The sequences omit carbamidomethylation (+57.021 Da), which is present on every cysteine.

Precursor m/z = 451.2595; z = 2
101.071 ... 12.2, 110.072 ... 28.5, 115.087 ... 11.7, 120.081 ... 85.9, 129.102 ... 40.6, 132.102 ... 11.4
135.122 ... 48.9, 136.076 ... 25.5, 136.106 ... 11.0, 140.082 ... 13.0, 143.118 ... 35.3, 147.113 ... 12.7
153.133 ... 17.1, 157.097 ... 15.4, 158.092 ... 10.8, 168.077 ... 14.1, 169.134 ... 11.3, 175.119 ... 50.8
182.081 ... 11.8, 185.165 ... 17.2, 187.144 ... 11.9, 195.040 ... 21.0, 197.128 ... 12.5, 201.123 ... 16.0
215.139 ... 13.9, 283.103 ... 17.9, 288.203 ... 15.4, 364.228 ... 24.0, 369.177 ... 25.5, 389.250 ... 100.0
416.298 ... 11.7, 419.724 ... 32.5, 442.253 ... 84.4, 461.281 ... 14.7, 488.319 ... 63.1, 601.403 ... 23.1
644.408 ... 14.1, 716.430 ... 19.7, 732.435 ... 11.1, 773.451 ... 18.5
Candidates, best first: {"QGDLVTIR": "99%"}
Modifications: none
Formula: C38H68N12O13
Monoisotopic mass: 900.5029 Da
Matched intensity: 47%
Cleavages seen: 7 of 7
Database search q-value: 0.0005
Protein match: Titin (Ttn, A2ASS6)
Neutral mass: 900.504 Da
Peptide ends: one end was not made by the enzyme
Peak identities: 101.071 a1; 158.092 a2; 168.077 b2-H2O; 175.119 y1; 187.144 TI-CO internal; 197.128 TI-H2O internal; 201.123 VT internal; 215.139 TI internal; 283.103 b3-H2O; 288.203 y2; 389.250 y3; 442.253 precursor-H2O++; 488.319 y4; 601.403 y5; 716.430 y6; 773.451 y7

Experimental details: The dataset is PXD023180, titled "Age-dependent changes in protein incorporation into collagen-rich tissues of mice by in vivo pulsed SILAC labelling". Source organism: Mus musculus. Conditions of this sample: treatment: pulsed SILAC heavy lysine diet. Cleaved with trypsin. How were the ions fragmented? By HCD.